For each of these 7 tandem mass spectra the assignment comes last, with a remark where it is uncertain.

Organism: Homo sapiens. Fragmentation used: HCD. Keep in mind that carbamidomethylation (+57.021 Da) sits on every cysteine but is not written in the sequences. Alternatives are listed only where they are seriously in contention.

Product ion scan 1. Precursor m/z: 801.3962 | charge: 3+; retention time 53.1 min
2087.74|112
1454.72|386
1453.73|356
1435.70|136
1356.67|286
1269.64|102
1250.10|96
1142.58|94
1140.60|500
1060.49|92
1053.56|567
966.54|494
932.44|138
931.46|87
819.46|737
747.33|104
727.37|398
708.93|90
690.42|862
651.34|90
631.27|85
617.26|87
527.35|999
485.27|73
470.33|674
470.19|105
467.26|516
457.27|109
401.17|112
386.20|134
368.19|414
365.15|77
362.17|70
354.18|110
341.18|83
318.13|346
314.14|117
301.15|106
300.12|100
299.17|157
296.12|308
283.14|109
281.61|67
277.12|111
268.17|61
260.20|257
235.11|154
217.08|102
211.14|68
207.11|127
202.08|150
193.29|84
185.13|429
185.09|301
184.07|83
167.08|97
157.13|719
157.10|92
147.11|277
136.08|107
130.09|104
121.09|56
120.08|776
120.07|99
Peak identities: 147.11 (y1), 260.20 (y2), 470.33 (y4), 527.35 (y5), 690.42 (y6), 819.46 (y7), 966.54 (y8), 1053.56 (y9), 1140.60 (y10), 1269.64 (y11), 1356.67 (y12), 1453.73 (y13), 727.37 (y13++), 185.13 (b2), 299.17 (b3), 386.20 (b4), 485.27 (b5), 130.09 (y1-NH3), 368.19 (b4-H2O), 467.26 (b5-H2O), 931.46 (b9-H2O), 932.44 (b9-NH3), 157.13 (a2), 457.27 (a5), 157.10 (int. PS-CO), 167.08 (int. PS-H2O), 184.07 (int. NS-H2O), 185.09 (int. PS), 202.08 (int. NS), 207.11 (int. SF-CO), 211.14 (int. PL), 217.08 (int. TD), 235.11 (int. SF), 268.17 (int. GPL), 277.12 (int. FE), 283.14 (int. NSV-H2O), 296.12 (int. PSE-H2O), 300.12 (int. TTD-H2O), 301.15 (int. NSV), 314.14 (int. PSE), 318.13 (int. TTD), 401.17 (int. PSES), 120.08 (imm F), 136.08 (imm Y), 121.09 (imm F isotope), 1454.72 (y13 isotope)
Best candidate: AINSVTTDFPSESSFEYGPLLK
Est. probability: 99%
Modified residues: none
Mass error: -0.9 ppm
Explained intensity: 89%
Cleavages seen: 16 of 21

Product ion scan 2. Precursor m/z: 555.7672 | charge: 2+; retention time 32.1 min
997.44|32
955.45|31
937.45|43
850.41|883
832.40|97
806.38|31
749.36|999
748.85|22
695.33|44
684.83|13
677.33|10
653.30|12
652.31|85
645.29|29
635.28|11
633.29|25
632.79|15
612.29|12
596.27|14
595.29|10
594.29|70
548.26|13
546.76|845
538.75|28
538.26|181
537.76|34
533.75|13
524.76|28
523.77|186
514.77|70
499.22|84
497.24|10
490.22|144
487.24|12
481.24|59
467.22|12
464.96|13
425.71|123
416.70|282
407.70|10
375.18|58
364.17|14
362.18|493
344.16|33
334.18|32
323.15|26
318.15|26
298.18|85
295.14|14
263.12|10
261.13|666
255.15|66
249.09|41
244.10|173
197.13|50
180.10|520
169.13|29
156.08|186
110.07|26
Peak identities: 156.08 (y1), 255.15 (y2), 481.24 (y4), 538.26 (y5), 652.31 (y6), 749.36 (y7), 375.18 (y7++), 850.41 (y8), 425.71 (y8++), 997.44 (y9), 499.22 (y9++), 261.13 (b2), 362.18 (b3), 955.45 (b9), 635.28 (y6-NH3), 318.15 (y6-NH3++), 832.40 (y8-H2O), 416.70 (y8-H2O++), 467.22 (y9-CH4SO++), 490.22 (y9-H2O++), 197.13 (b2-CH4SO), 298.18 (b3-CH4SO), 344.16 (b3-H2O), 612.29 (b6-H2O), 937.45 (b9-H2O), 334.18 (a3), 523.77 (precursor-CH4SO++), 546.76 (precursor-H2O++), 249.09 (int. M(+15.99)T), 594.29 (int. PNGPEV), 110.07 (imm H)
Best candidate: LM(+15.99)TPNGPEVH
Est. probability: 99%
Modified residues: oxidation on M2
Mass error: +2.1 ppm
Explained intensity: 83%
Cleavages seen: 8 of 9

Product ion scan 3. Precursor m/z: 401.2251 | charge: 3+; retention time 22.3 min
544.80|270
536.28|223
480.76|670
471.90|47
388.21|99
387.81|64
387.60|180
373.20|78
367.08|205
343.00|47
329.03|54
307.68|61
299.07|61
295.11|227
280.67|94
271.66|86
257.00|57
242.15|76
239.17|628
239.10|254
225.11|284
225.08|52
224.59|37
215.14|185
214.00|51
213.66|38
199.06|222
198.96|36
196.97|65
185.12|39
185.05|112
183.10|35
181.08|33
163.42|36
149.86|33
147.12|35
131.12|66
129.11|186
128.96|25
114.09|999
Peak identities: 147.12 (y1), 544.80 (y8++)
Best candidate: (+42.01)-AQMHRYLIK
Est. probability: 40%

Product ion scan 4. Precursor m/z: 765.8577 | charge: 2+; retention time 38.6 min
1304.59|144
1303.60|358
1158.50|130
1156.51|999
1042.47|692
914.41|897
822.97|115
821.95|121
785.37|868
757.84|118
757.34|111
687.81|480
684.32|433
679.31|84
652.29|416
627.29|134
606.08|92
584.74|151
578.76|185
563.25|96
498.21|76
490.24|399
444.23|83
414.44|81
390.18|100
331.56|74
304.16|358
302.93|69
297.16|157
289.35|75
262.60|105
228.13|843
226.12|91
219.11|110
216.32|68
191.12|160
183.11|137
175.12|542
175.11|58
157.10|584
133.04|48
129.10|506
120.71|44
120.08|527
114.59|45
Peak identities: 175.12 (y1), 304.16 (y2), 490.24 (y3), 627.29 (y4), 684.32 (y5), 785.37 (y6), 914.41 (y7), 1042.47 (y8), 1156.51 (y9), 578.76 (y9++), 652.29 (y10++), 687.81 (y11++), 157.10 (b2), 228.13 (b3), 679.31 (y11-NH3++), 129.10 (a2), 757.34 (precursor-NH3++), 191.12 (int. AF-CO), 219.11 (int. AF), 390.18 (int. FNQ), 120.08 (imm F), 757.84 (precursor-NH3++ isotope)
Best candidate: GVAFNQETGHWER
Est. probability: 99%
Modified residues: none
Mass error: -0.2 ppm
Explained intensity: 80%
Cleavages seen: 11 of 12

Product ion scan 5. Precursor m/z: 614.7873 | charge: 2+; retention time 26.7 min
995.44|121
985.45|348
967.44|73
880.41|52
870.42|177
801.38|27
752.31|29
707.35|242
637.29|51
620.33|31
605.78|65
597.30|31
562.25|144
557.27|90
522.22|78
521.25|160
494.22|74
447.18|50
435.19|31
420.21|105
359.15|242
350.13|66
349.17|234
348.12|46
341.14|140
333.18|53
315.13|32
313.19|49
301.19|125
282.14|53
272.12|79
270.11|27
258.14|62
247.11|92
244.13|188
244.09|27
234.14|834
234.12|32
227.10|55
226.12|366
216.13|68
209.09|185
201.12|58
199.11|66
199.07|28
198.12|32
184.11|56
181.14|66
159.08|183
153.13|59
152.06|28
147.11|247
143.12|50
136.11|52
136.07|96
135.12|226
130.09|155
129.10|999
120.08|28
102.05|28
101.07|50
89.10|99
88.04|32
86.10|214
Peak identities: 147.11 (y1), 234.14 (y2), 349.17 (y3), 420.21 (y4), 521.25 (y5), 620.33 (y6), 707.35 (y7), 870.42 (y8), 985.45 (y9), 557.27 (y10++), 244.13 (b2), 359.15 (b3), 522.22 (b4), 880.41 (b8), 129.10 (y1-H2O), 130.09 (y1-NH3), 967.44 (y9-H2O), 226.12 (b2-H2O), 227.10 (b2-NH3), 341.14 (b3-H2O), 88.04 (a1), 216.13 (a2), 494.22 (a4), 605.78 (precursor-H2O++), 201.12 (int. VT), 136.07 (imm Y)
Best candidate: DKDYSVTAN(+0.98)SK
Est. probability: 99%
Modified residues: deamidation on N9
Mass error: -1.5 ppm
Explained intensity: 66%
Cleavages seen: 10 of 10

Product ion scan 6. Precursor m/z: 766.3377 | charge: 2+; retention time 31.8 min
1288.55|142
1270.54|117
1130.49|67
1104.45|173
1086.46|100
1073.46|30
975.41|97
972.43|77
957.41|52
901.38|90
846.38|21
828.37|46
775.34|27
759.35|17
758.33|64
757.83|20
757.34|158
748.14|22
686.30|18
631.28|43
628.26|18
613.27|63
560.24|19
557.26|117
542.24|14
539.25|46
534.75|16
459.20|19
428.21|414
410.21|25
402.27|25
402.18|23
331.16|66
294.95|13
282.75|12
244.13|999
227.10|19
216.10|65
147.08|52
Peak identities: 147.08 (y1), 244.13 (y2), 331.16 (y3), 428.21 (y4), 557.26 (y5), 686.30 (y6), 757.34 (y7), 901.38 (y9), 972.43 (y10), 1130.49 (y12), 216.10 (b2), 402.18 (b3), 459.20 (b4), 560.24 (b5), 631.28 (b6), 775.34 (b8), 846.38 (b9), 975.41 (b10), 1104.45 (b11), 1288.55 (b13), 227.10 (y2-NH3), 410.21 (y4-H2O), 539.25 (y5-H2O), 542.24 (b5-H2O), 613.27 (b6-H2O), 828.37 (b9-H2O), 957.41 (b10-H2O), 1086.46 (b11-H2O), 1270.54 (b13-H2O), 757.83 (precursor-NH3++)
Best candidate: SQWGTAGSAEEPSPQ
Est. probability: 99%
Modified residues: none
Mass error: +1.4 ppm
Explained intensity: 94%
Cleavages seen: 12 of 14

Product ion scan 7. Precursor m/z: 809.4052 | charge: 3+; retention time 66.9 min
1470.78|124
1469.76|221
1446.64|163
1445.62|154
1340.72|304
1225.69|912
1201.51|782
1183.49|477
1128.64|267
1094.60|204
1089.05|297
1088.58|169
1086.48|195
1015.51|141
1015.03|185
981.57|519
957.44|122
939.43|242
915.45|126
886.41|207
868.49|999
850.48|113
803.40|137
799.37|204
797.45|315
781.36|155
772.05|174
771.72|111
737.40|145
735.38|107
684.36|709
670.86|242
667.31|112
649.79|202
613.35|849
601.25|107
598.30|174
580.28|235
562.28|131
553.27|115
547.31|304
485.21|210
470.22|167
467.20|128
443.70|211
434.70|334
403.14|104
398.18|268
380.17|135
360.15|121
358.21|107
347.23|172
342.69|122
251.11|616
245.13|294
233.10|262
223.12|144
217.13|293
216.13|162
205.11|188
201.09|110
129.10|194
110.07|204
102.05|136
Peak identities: 347.23 (y3), 547.31 (y5), 684.36 (y6), 342.69 (y6++), 797.45 (y7), 868.49 (y8), 981.57 (y9), 1128.64 (y10), 1225.69 (y11), 613.35 (y11++), 1340.72 (y12), 670.86 (y12++), 1469.76 (y13), 735.38 (y13++), 1015.03 (y19++), 771.72 (y21+++), 251.11 (b2), 398.18 (b3), 485.21 (b4), 598.30 (b5), 799.37 (b7), 886.41 (b8), 443.70 (b8++), 957.44 (b9), 1086.48 (b10), 1201.51 (b11), 601.25 (b11++), 649.79 (b12++), 1445.62 (b13), 850.48 (y8-H2O), 233.10 (b2-H2O), 380.17 (b3-H2O), 467.20 (b4-H2O), 580.28 (b5-H2O), 667.31 (b6-H2O), 781.36 (b7-H2O), 434.70 (b8-H2O++), 939.43 (b9-H2O), 470.22 (b9-H2O++), 1183.49 (b11-H2O), 223.12 (a2), 803.40 (precursor-H2O+++), 201.09 (int. AE), 216.13 (int. SK), 217.13 (int. PF-CO), 245.13 (int. PF), 358.21 (int. PFI), 360.15 (int. DPF), 102.05 (imm E), 110.07 (imm H), 772.05 (y21+++ isotope)
Best candidate: (+42.01)-AHFSISNSAEDPFIAIHAESKL
Est. probability: 99%
Modified residues: acetylation on the N-terminus
Mass error: +1.0 ppm
Explained intensity: 87%
Cleavages seen: 17 of 21